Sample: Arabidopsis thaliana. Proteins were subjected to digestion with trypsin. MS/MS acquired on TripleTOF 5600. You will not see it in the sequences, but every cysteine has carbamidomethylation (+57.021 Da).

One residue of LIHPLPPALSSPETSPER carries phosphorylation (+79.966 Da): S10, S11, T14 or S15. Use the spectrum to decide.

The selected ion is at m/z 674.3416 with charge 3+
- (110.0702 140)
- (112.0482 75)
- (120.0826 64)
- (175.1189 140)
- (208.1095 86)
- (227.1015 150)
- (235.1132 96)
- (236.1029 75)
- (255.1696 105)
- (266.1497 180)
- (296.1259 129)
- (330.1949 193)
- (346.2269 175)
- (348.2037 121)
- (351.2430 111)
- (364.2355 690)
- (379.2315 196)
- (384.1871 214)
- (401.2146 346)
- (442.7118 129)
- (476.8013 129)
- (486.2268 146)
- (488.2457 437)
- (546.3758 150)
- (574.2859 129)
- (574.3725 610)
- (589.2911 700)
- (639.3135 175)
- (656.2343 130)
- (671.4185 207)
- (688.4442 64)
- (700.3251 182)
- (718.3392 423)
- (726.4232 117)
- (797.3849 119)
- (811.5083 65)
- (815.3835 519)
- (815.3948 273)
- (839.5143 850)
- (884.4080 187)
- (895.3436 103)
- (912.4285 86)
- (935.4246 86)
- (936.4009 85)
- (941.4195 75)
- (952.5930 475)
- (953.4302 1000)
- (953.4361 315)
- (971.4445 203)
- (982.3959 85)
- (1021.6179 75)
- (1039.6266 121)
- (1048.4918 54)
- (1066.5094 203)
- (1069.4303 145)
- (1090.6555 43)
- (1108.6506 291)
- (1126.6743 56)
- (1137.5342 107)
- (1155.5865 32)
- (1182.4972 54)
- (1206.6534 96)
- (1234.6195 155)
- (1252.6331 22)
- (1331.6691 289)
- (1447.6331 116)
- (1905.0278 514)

The site is S11, that is, LIHPLPPALSS[+79.9663]PETSPER. With the modification on S11 there is a fit to y8 at 982.3959 and b10 at 1039.6266; with it on S10 there is not. y5 at 589.2911, y6 at 718.3392 and y7 at 815.3948 can be explained by S11 but not by T14. The assignment to S11 agrees with y4 at 488.2457, y5 at 589.2911 and y6 at 718.3392, while the assignment to S15 does not.

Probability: 99%
Fragment assignments:
| m/z | ion |
|---|---|
| 110.0702 | imm(H) |
| 175.1189 | y1 |
| 227.1015 | int PE |
| 266.1497 | int PPA |
| 346.2269 | b3-H2O |
| 348.2037 | int IHP |
| 364.2355 | b3 |
| 379.2315 | int LPPA |
| 384.1871 | y3-NH3 |
| 401.2146 | y3 |
| 442.7118 | y8-H3PO4 2+ |
| 476.8013 | b9 2+ |
| 486.2268 | y9-H3PO4 2+ |
| 488.2457 | y4 |
| 546.3758 | a5 |
| 574.3725 | b5 |
| 589.2911 | y5 |
| 671.4185 | b6 |
| 700.3251 | y6-H2O |
| 718.3392 | y6 |
| 797.3849 | y7-H2O |
| 815.3948 | y7 |
| 839.5143 | b8 |
| 884.4080 | y8-H3PO4 |
| 952.5930 | b9 |
| 971.4445 | y9-H3PO4 |
| 982.3959 | y8 |
| 1021.6179 | b10-H2O |
| 1039.6266 | b10 |
| 1069.4303 | y9 |
| 1108.6506 | b11-H3PO4 |
| 1155.5865 | y11-H3PO4 |
| 1182.4972 | y10 |
| 1252.6331 | y12-H3PO4 |
| 1447.6331 | y13 |